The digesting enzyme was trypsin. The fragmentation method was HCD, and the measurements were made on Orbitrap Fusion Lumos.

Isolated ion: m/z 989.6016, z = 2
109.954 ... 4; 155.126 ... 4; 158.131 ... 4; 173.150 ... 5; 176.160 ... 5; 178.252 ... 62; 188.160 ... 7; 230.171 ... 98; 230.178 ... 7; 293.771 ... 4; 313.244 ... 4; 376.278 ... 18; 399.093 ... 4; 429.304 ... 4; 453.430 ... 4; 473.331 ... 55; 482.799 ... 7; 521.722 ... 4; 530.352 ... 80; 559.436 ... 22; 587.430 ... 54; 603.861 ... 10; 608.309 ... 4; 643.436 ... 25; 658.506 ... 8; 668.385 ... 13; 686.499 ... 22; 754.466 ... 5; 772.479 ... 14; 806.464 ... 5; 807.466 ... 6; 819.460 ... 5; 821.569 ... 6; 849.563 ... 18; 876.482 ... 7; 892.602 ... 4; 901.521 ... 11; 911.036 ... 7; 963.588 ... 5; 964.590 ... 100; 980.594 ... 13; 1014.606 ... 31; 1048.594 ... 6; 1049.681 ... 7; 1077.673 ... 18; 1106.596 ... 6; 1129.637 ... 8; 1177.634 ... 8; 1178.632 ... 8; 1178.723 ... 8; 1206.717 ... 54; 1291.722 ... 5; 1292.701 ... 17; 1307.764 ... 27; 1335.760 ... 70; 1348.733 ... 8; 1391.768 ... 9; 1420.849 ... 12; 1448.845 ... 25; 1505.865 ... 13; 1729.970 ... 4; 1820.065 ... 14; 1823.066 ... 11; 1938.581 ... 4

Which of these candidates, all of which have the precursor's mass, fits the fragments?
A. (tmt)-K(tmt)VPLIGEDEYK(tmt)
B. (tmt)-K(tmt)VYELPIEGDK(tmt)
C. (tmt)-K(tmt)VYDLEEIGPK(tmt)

(tmt)-K(tmt)VYDLEEIGPK(tmt), candidate C. The matched b and y ions number 6 for A, 7 for B and 21 for C.

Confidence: 99%
Matched peaks:
* 964.590 = b(4)
* 230.171 = whole tag
* 530.352 = y(3)
* 1335.760 = b(7)
* 473.331 = y(2)
* 1206.717 = b(6)
* 587.430 = b(1)
* 1014.606 = y(7)
* 1307.764 = a(7)
* 1448.845 = b(8)
* 643.436 = y(4)
* 559.436 = a(1)
* 686.499 = b(2)
* 376.278 = y(1)
* 849.563 = b(3)
* 1077.673 = b(5)
* 1292.701 = y(9)
* 772.479 = y(5)
* 1505.865 = b(9)
* 980.594 = parent-18(2+)
* 668.385 = b(7)(2+)
* 1420.849 = a(8)
* 901.521 = y(6)
* 603.861 = b(6)(2+)
* 1391.768 = y(10)
* 658.506 = a(2)
* 1129.637 = y(8)
* 1178.723 = a(6)
* 1049.681 = a(5)
* 821.569 = a(3)
* 754.466 = y(5)-18